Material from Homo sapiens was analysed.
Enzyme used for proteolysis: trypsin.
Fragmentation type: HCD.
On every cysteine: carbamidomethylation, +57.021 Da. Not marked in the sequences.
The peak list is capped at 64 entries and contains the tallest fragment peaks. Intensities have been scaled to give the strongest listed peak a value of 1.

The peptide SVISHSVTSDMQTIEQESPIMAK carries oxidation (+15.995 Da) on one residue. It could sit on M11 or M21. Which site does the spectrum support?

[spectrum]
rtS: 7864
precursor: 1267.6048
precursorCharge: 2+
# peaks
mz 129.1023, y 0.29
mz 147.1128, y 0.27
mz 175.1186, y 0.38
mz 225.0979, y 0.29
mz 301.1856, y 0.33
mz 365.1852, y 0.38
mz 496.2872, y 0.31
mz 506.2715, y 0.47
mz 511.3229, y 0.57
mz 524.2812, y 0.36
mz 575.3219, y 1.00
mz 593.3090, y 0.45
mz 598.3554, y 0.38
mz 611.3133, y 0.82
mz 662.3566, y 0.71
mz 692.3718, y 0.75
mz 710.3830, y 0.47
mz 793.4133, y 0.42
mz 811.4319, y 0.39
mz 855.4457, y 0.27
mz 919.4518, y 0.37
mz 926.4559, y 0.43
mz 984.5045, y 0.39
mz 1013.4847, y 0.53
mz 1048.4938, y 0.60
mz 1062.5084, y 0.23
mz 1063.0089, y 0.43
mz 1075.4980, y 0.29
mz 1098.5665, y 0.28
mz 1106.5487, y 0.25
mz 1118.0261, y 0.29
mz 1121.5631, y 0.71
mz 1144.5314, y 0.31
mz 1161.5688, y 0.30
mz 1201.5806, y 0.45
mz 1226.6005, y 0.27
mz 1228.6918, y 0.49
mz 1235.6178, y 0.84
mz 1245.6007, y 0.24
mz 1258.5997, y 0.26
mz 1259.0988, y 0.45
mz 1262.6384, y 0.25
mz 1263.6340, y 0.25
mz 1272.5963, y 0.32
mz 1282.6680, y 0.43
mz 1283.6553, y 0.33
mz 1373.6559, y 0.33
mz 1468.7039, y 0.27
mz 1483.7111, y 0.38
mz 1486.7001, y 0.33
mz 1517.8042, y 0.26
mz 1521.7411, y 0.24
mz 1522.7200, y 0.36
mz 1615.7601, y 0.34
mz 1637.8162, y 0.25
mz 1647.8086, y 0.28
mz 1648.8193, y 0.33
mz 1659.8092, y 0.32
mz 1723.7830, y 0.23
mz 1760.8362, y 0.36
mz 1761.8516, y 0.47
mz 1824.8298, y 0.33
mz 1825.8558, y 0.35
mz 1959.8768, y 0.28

site: M21 | peptide: SVISHSVTSDMQTIEQESPIM[Oxidation]AK. Modification at M21 explains y5 at 575.3219, y6 at 662.3566 and y9 at 1048.4938; modification at M11 does not.

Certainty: 0.99
Identified fragments: 147.1128 -> y1 +K; 365.1852 -> y3 +M[Oxidation]A; 575.3219 -> y5 +PI; 662.3566 -> y6 +S; 919.4518 -> y8 +QE; 1048.4938 -> y9 +E; 1161.5688 -> y10 +I; 1262.6384 -> y11 +T; 1521.7411 -> y13 +MQ; 1723.7830 -> y15 +SD; 1824.8298 -> y16 +T; 1118.0261 -> y20++; 524.2812 -> b5; 611.3133 -> b6 +S; 710.3830 -> b7 +V; 811.4319 -> b8 +T; 1013.4847 -> b10 +SD; 1144.5314 -> b11 +M; 1272.5963 -> b12 +Q; 1373.6559 -> b13 +T; 1486.7001 -> b14 +I; 1615.7601 -> b15 +E; 1959.8768 -> b18 +QES; 129.1023 -> y1-H2O; 301.1856 -> y3-CH4SO; 511.3229 -> y5-CH4SO; 598.3554 -> y6-CH4SO; 984.5045 -> y9-CH4SO; 1245.6007 -> y11-NH3; 1760.8362 -> y16-CH4SO; 506.2715 -> b5-H2O; 593.3090 -> b6-H2O; 692.3718 -> b7-H2O; 793.4133 -> b8-H2O; 1468.7039 -> b14-H2O; 496.2872 -> a5; 1235.6178 -> prec-CH4SO++; 1258.5997 -> prec-H2O++; 1259.0988 -> prec-NH3++; 225.0979 -> internal SH; 1263.6340 -> y11 M+1; 1761.8516 -> y16-CH4SO M+1